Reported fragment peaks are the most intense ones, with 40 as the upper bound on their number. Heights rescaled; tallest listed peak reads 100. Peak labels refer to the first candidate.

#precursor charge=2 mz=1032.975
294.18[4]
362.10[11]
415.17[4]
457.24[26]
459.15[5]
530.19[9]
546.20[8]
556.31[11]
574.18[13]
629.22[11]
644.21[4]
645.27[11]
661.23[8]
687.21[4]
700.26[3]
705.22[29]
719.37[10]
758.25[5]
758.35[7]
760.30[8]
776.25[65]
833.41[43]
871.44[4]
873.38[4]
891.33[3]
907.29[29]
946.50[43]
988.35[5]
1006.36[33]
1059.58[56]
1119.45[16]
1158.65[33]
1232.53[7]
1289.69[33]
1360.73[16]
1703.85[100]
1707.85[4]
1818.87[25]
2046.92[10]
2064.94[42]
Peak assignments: 294.18 (y2); 457.24 (y3); 556.31 (y4); 719.37 (y5); 833.41 (y6); 946.50 (y7); 1059.58 (y8); 1158.65 (y9); 1289.69 (y10); 1360.73 (y11); 1703.85 (y14); 1818.87 (y15); 362.10 (b3); 459.15 (b4); 574.18 (b5); 705.22 (b6); 776.25 (b7); 907.29 (b8); 1006.36 (b9); 1119.45 (b10); 1232.53 (b11); 687.21 (b6-H2O); 758.25 (b7-H2O); 988.35 (b9-H2O); 2064.94 (prec); 546.20 (int PDMAM); 645.27 (int PDMAMV)
Candidates:
1. DMDPDMAMVLINYVYFK 99%
Explained intensity: 89%
Backbone bonds with an ion: 14 of 16
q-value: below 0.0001
Source protein: Serpin domain-containing protein (A0A8C9YKK6)
Neutral mass: 2063.935 Da

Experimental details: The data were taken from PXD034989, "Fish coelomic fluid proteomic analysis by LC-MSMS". The study characterises the proteome of rainbow trout coelomic fluid and looks for proteins that explain why salmonid eggs stay viable after ovulation. Coelomic fluid from three salmonid species was compared with ovarian fluid from non-salmonid fishes. Rainbow trout coelomic fluid was also fractionated by gel filtration and anion exchange, and the fractions that preserved egg viability were analysed. Digested with trypsin. Instrument used: timsTOF Pro.